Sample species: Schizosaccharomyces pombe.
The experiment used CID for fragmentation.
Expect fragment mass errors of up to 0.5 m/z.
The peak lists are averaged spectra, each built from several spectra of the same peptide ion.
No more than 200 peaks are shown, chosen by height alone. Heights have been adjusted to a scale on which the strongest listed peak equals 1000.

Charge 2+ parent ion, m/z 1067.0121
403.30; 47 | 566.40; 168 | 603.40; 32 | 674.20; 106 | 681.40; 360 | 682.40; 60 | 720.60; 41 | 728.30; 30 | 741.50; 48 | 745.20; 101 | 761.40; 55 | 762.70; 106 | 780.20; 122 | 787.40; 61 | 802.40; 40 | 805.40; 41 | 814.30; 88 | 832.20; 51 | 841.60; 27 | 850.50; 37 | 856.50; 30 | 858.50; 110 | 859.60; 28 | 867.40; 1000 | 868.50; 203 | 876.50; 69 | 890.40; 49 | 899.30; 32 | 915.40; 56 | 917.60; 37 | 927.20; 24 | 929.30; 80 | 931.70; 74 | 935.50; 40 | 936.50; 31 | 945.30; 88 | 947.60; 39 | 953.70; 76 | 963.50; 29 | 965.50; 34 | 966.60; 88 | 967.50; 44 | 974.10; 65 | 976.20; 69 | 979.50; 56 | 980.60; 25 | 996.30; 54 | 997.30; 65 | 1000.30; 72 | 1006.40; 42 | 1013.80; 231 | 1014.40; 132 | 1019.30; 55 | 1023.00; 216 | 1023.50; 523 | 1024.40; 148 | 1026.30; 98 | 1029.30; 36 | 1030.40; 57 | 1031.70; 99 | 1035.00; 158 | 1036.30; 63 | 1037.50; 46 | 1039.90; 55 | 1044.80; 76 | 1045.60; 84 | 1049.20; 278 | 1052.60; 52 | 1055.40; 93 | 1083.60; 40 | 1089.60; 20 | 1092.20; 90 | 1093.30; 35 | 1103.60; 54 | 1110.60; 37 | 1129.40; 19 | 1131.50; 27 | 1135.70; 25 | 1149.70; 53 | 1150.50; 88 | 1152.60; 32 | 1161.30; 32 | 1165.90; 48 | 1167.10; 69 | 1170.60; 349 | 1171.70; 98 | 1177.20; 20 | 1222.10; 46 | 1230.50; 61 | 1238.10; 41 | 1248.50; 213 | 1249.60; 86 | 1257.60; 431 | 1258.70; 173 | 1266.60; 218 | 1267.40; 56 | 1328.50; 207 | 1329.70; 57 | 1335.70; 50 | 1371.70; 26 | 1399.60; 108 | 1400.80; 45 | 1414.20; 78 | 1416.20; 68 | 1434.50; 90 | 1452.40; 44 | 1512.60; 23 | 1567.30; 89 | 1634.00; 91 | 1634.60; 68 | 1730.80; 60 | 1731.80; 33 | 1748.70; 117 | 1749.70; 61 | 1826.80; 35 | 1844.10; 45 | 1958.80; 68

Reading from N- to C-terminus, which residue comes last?
It is arginine (R).

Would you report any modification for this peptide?
Yes. To report: oxidation on M7.

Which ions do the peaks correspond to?
403.30 → y3 +IDR
566.40 → y4 +Y
681.40 → y5 +D
780.20 → y6 +V
867.40 → y7 +S
966.60 → y8 +V
1023.50 → y9 +G
1170.60 → y10 +F
1257.60 → y11 +S
1328.50 → y12 +A
1399.60 → y13 +A
1634.00 → y15 +SM[Oxidation]
1748.70 → y16 +D
1031.70 → y19++ +LSI
805.40 → b8
876.50 → b9 +A
963.50 → b10 +S
1110.60 → b11 +F
1266.60 → b13 +GV
1958.80 → b19
1006.40 → y9-NH3
1152.60 → y10-H2O
787.40 → b8-H2O
858.50 → b9-H2O
945.30 → b10-H2O
1248.50 → b13-H2O
1335.70 → b14-H2O
1434.50 → b15-H2O
682.40 → y5 isotope
859.60 → b9-H2O isotope
868.50 → y7 isotope
967.50 → y8 isotope
1024.40 → y9 isotope
1171.70 → y10 isotope
1249.60 → b13-H2O isotope
1258.70 → y11 isotope
1267.40 → b13 isotope
1329.70 → y12 isotope
1749.70 → y16 isotope

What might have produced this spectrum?
1. ALSIDSM[Oxidation]AASFGVSVDYIDR: confident

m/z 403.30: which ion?
m/z 403.30, ion y3, the last 3 residues (IDR), charge 1+.

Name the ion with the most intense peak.
The signal at m/z 867.40 is annotated y7: the last 7 residues (SVDYIDR), charge 1+.

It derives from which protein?
26S proteasome regulatory subunit rpn7 (rpn7, Q10335), residues 316 to 335.